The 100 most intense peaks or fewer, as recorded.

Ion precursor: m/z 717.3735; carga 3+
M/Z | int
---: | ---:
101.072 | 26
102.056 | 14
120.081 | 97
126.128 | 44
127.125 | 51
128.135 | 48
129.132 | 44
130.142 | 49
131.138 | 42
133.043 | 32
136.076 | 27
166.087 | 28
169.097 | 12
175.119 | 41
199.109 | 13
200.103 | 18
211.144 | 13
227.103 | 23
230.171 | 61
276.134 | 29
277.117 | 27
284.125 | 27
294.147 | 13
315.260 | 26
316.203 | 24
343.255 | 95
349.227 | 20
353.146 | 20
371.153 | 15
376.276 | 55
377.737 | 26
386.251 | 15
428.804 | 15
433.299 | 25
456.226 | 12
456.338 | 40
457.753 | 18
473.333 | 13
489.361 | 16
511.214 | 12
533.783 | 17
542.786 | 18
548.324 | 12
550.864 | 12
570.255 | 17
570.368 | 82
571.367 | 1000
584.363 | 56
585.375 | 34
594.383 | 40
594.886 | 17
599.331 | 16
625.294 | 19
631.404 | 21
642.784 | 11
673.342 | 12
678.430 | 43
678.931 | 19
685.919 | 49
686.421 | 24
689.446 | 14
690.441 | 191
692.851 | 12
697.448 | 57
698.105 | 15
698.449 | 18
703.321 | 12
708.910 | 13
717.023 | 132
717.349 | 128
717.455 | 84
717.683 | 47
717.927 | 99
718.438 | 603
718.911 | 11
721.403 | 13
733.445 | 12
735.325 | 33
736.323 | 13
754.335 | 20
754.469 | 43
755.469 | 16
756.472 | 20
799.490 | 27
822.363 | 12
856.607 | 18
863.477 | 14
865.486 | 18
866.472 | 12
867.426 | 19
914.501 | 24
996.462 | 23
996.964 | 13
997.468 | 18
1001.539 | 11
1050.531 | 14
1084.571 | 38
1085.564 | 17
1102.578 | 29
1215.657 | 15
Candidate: (+229.16)-LPSGIGC(+57.02)STILSPEGSAQF [high, 99%]
Mods: a TMT 6/10/11-plex tag on the N-terminus and carbamidomethylation on C7; Bonds covered: 12 of 18; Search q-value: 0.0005; Stretches of unproven order: P2-G4, P13-A17
Assignments: 101.072 -> Imm-Q, 102.056 -> Imm-E, 120.081 -> Imm-F, 126.128 -> reporter, 127.125 -> reporter, 128.135 -> reporter, 129.132 -> reporter, 130.142 -> reporter, 131.138 -> reporter, 133.043 -> Imm-C(cam), 166.087 -> y1, 230.171 -> intact tag, 276.134 -> y2-H2O, 277.117 -> y2-NH3, 294.147 -> y2, 315.260 -> a1, 343.255 -> b1, 584.363 -> b4, 697.448 -> b5, 698.449 -> b5+i, 735.325 -> y7, 736.323 -> y7+i, 754.469 -> b6, 755.469 -> b6+i, 822.363 -> y8, 914.501 -> b7, 1001.539 -> b8, 1084.571 -> b9-H2O, 1102.578 -> b9, 1215.657 -> b10

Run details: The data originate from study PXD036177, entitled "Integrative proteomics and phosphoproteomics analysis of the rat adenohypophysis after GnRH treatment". This sample is of Rattus norvegicus origin. Sample conditions: material: adenohypophysis; multiplexed conditions: negative control and GnRH (gonadorelin) treated. Digestion protease: trypsin. Mass spectrometer: Q Exactive HF. Fragmentation method: HCD.